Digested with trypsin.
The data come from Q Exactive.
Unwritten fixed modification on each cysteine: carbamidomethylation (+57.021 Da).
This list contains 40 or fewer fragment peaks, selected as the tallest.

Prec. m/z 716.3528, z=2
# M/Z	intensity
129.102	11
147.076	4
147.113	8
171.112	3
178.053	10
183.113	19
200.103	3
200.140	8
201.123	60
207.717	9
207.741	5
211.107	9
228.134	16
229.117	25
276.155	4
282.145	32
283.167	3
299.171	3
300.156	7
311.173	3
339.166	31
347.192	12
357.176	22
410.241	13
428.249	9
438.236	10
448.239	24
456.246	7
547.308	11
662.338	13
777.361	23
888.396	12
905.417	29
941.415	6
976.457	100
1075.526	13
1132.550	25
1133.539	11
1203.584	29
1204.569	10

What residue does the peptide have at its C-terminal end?
K, that is, lysine.

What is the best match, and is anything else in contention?
EVAGVAQDDVTAEK
Match probability: 0.99

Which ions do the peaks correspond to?
147.11 is y1 | 276.16 is y2 | 347.19 is y3 | 448.24 is y4 | 547.31 is y5 | 662.34 is y6 | 777.36 is y7 | 905.42 is y8 | 976.46 is y9 | 1075.53 is y10 | 1132.55 is y11 | 1203.58 is y12 | 229.12 is b2 | 300.16 is b3 | 357.18 is b4 | 456.25 is b5 | 129.10 is y1-H2O | 888.40 is y8-NH3 | 211.11 is b2-H2O | 282.15 is b3-H2O | 339.17 is b4-H2O | 438.24 is b5-H2O | 201.12 is a2 | 428.25 is a5 | 171.11 is int. VA | 200.10 is int. AQ | 228.13 is int. VAG | 299.17 is int. VAQ

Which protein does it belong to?
Acyl carrier protein (acpP, A0A9R0NU02), residues 17 to 30.